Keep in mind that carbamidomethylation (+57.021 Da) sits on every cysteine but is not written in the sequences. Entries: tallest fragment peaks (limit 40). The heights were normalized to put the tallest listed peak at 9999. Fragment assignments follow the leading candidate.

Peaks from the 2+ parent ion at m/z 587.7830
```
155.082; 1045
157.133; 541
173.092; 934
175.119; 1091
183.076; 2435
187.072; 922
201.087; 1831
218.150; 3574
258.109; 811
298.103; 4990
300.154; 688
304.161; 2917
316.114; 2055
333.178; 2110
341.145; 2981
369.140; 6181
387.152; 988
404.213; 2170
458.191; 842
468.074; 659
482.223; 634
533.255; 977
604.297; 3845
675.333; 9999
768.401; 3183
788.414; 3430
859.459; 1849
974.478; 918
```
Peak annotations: y(2) 218.15; y(3) 333.18; y(4) 404.21; y(5) 533.26; y(6) 604.30; y(7) 675.33; y(8) 788.41; y(9) 859.46; y(10) 974.48; b(2) 201.09; b(3) 316.11; b(4) 387.15; b(2)-H2O 183.08; b(3)-H2O 298.10; b(4)-H2O 369.14; b(5)-H2O 482.22; a(2) 173.09; internal AD 187.07; internal ADA 258.11; internal DAL 300.15
Best match: EADALAAEADAK (high, 99%)
Theoretical neutral mass: 1173.5513 Da
Error: +0.1 ppm
Cleavages seen: 9 of 11
Residues the ladder does not order: E1-A2, A11-K12

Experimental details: The proteins packaged in purified particles of medusavirus, a large DNA virus from hot spring water that infects Acanthamoeba, were identified. A single shotgun proteomics run of the purified virions was acquired. The peptides come from proteins digested with trypsin. For these measurements the instrument was Q Exactive Plus.